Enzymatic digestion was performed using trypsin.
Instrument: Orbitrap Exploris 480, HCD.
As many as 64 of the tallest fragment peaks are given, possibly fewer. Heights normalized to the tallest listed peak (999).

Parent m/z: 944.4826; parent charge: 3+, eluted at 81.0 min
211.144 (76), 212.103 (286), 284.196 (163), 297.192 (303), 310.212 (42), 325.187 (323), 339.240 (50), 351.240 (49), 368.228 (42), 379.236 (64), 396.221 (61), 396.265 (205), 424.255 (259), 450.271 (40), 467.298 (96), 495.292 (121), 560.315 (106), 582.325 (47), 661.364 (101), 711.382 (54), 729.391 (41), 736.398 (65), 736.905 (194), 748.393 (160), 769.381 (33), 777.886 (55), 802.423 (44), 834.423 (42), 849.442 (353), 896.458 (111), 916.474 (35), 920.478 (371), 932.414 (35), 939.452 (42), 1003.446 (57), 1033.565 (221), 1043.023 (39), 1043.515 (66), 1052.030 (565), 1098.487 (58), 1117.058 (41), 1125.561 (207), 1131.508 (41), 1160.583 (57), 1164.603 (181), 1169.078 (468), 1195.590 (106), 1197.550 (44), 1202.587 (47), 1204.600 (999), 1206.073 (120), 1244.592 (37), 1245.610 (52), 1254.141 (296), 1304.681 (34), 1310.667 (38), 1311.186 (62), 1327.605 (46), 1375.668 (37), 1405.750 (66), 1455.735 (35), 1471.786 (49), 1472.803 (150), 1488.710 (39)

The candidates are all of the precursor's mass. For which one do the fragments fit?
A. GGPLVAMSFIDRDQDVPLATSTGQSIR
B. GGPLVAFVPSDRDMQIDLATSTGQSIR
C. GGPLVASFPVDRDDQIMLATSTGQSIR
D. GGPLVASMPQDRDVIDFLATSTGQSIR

C; GGPLVASFPVDRDDQIMLATSTGQSIR.

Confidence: 0.99
Marked peaks:
ion	m/z
int PL	211.144
b3	212.103
int LVA	284.196
a4	297.192
int PLV	310.212
b4	325.187
b5	424.255
a6	467.298
b6	495.292
y5	560.315
b7	582.325
y6	661.364
b8-18	711.382
b8	729.391
y7	748.393
b15^2	777.886
b16^2	834.423
y8	849.442
y16^2	896.458
y9	920.478
y10	1033.565
y19-18^2	1043.023
y19-17^2	1043.515
y19^2	1052.030
y20-17^2	1117.058
y20^2	1125.561
y11	1164.603
y21^2	1169.078
y22-18^2	1195.590
y22^2	1204.600
y23-17^2	1245.610
y23^2	1254.141
y24^2	1310.667
y13	1405.750